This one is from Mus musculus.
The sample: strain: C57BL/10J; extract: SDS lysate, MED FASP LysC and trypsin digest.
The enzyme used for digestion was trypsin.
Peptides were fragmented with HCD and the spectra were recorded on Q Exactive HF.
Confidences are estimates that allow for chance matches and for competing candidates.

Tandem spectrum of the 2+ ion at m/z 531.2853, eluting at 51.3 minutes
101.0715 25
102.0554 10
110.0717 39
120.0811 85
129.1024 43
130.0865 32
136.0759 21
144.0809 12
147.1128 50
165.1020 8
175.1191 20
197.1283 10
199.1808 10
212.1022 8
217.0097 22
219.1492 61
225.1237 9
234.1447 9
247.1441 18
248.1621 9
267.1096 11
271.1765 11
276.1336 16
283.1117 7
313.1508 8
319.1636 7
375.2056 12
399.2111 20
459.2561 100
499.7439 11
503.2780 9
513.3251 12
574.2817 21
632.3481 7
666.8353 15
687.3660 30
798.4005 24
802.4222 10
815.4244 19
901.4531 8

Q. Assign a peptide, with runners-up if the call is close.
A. {"VFQIDPNTK": "very high, 99%"}

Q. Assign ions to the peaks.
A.
* 459.2561 = y4
* 120.0811 = imm(F)
* 219.1492 = a2
* 147.1128 = y1
* 129.1024 = y1-H2O
* 130.0865 = y1-NH3
* 687.3660 = y6
* 101.0715 = imm(Q)
* 798.4005 = y7-NH3
* 574.2817 = y5
* 399.2111 = y7-H2O++
* 815.4244 = y7
* 247.1441 = b2
* 276.1336 = int(FQ)
* 375.2056 = b3
* 248.1621 = y2
* 313.1508 = int(PNT)
* 212.1022 = int(PN)

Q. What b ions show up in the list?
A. b2 and b3.

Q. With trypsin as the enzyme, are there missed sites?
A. None were missed.

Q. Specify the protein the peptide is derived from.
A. Homer protein homolog 1 (Homer1, Q9Z2Y3), residues 13 to 21.